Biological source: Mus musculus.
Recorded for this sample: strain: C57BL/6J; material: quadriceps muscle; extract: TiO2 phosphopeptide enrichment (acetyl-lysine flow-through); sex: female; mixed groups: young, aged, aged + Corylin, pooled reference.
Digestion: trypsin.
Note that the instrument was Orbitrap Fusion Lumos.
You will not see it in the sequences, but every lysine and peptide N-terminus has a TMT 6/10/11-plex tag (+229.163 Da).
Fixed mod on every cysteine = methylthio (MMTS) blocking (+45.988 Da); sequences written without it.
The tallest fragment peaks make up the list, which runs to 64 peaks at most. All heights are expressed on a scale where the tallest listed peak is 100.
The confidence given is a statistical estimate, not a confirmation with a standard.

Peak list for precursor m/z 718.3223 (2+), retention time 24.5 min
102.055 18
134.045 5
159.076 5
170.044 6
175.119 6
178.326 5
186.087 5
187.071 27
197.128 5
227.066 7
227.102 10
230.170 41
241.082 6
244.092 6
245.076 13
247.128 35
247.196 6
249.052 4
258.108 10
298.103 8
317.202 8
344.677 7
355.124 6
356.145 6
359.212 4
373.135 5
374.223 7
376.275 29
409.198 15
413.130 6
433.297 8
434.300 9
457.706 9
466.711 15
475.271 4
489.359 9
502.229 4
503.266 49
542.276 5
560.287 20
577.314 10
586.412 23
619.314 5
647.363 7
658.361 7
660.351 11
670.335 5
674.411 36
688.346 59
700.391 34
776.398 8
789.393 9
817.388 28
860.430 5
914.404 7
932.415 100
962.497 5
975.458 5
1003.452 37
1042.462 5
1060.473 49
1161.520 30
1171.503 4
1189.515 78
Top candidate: SGEGQEDAGELD
Reliability: near certain
Lower-ranked matches: none
PTMs: only the fixed ones
Calculated monoisotopic mass: 1434.6313 Da
Precursor error: -0.9 ppm
Intensity explained: 69%
Backbone bonds with an ion: 11 of 11
From protein: Myosin-binding protein C, slow-type (Mybpc1, A0A571BEN1)
Residues: 165-176
Organism: Mus musculus
Neutral mass: 1434.630 Da
What each peak is:
102.055	imm E
134.045	y1
159.076	int. GE-CO
186.087	int. GQ
187.071	int. GE
227.066	int. ED-H2O
230.170	tag ion
244.092	int. GEG
245.076	int. ED
247.128	y2
258.108	int. QE
317.202	b1
355.124	int. QED-H2O
373.135	int. QED
374.223	b2
475.271	a3
503.266	b3
542.276	b4-H2O
560.287	b4
660.351	a5
670.335	b5-H2O
688.346	b5
789.393	a6
817.388	b6
914.404	b7-H2O
932.415	b7
975.458	a8
1003.452	b8
1042.462	b9-H2O
1060.473	b9
1161.520	a10
1171.503	b10-H2O
1189.515	b10